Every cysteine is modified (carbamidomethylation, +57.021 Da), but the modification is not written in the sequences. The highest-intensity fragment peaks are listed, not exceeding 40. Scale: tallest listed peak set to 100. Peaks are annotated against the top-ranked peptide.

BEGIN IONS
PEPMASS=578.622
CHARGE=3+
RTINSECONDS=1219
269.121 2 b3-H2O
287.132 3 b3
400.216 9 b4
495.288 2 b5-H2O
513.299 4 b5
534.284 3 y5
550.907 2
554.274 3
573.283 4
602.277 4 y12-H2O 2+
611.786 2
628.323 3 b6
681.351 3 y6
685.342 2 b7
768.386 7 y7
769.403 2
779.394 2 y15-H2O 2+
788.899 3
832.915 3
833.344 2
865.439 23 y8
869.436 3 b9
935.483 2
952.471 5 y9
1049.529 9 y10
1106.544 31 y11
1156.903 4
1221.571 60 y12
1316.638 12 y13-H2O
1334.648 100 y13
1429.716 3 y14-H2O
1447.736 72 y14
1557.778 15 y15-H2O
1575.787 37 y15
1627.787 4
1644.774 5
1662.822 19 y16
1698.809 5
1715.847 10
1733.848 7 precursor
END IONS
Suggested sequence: ASQLLDGPSPSFSGDKK
Confidence: confident
Modified residues: none
Elemental formula: C75H120N20O27
Theoretical neutral mass: 1732.8632 Da
Intensity explained: 90%
Backbone bonds with an ion: 12 of 16
Protein match: 6-phosphogluconate dehydrogenase, decarboxylating (PDIGIT_LOCUS8259, A0A9W4XRT0)

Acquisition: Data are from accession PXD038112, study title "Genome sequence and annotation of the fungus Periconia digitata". Material from Periconia digitata was analysed. Experimental condition: strain: Y3 (CNCM I-4278); material: mycelium. The sample was digested using trypsin. Data were collected on timsTOF Pro.